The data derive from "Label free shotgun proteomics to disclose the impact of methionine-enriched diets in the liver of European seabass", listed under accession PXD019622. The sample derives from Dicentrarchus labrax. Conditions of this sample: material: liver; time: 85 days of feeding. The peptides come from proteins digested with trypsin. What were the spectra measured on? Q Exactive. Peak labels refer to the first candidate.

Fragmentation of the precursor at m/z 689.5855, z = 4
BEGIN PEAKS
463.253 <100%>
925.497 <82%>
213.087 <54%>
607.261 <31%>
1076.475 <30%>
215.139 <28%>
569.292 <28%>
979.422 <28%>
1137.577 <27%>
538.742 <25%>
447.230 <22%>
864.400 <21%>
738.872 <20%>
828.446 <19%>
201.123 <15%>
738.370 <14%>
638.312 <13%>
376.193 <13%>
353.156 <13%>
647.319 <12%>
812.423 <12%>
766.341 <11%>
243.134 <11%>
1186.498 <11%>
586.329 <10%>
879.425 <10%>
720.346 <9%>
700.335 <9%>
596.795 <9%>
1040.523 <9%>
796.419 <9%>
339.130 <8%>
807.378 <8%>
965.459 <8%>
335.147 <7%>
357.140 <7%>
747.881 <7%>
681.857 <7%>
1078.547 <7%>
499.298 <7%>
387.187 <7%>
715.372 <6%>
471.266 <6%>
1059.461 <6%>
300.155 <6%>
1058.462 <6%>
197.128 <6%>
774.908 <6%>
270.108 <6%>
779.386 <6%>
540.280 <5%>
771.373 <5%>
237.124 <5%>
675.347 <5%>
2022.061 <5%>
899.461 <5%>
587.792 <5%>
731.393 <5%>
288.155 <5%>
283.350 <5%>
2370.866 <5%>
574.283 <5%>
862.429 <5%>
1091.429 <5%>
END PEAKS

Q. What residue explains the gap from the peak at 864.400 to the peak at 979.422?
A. Difference 115.022, in line with aspartate (D) (residue mass 115.027).

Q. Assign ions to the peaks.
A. int(PDG) = 270.11, int(TVS) = 288.16, b3-H2O = 335.15, b3 = 353.16, int(SPDG) = 357.14, y4 = 376.19, y5 = 447.23, y11++ = 538.74, b11-H2O++ = 587.79, b11++ = 596.80, y6 = 607.26, b12-H2O++ = 638.31, b12++ = 647.32, y7 = 720.35, b14-H2O++ = 738.37, b14-H2O++ 13C = 738.87, y8 = 807.38, y9 = 864.40, b9 = 965.46, y10 = 979.42, y11-H2O = 1058.46, y11-H2O 13C = 1059.46, y11 = 1076.48, b10 = 1078.55

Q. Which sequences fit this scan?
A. TNHIGHTGFLNTVTVSPDGSLC[+57.0215]ASGGR (prob. 99%)

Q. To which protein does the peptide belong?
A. Small ribosomal subunit protein RACK1 (rack1, A0A8P4K825), residues 253 to 279 (not unique: other genes encoding it, 1).

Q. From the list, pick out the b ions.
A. b3, b9, b10, b11 and b12.

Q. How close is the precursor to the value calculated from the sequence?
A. The m/z calculates to 689.5859, so the error is -0.5 ppm.